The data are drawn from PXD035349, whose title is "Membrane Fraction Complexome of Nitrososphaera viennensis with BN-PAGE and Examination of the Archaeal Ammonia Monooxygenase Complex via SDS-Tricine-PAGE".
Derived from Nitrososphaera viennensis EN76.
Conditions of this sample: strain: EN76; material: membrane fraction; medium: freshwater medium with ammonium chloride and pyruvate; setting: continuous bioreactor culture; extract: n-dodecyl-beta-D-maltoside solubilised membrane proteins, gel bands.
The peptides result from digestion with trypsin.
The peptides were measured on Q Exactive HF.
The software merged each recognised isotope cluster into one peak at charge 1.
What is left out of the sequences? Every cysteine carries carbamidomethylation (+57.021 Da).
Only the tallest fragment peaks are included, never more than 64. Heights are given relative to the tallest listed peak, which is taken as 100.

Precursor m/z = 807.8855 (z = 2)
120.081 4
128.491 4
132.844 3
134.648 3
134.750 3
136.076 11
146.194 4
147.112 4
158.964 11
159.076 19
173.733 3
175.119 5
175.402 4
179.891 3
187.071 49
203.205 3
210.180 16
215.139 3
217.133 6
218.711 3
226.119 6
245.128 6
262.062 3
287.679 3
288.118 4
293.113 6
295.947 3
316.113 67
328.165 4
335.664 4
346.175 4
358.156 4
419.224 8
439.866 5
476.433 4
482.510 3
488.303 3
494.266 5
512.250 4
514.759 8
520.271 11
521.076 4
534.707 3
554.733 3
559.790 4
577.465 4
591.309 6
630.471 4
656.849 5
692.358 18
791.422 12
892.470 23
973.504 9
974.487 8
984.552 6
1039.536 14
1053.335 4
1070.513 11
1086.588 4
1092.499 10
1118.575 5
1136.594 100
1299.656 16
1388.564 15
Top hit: DAEYPFTVTATSGQK (99%)
Chemical formula: C71H107N17O26
Calculated mass: 1613.7573 Da
Cleavages seen: 11 of 14
Source protein: Uncharacterized protein (NVIE_007700, A0A060HE98)
Protein positions: 116-130
Order taken from the database: D1-A2, S12-Q14
Fragment assignments: y1 (147.11) | y4 (419.22) | y5 (520.27) | y6 (591.31) | y7 (692.36) | y8 (791.42) | y9 (892.47) | y10 (1039.54) | y11 (1136.59) | y12 (1299.66) | b2 (187.07) | b3 (316.11) | y11-H2O (1118.58) | y11-H2O²⁺ (559.79) | a2 (159.08) | a3 (288.12) | int(PF-CO) (217.13) | int(PF) (245.13) | int(EY) (293.11) | int(PFT-H2O) (328.17) | int(PFT) (346.18) | Imm-F (120.08) | Imm-Y (136.08)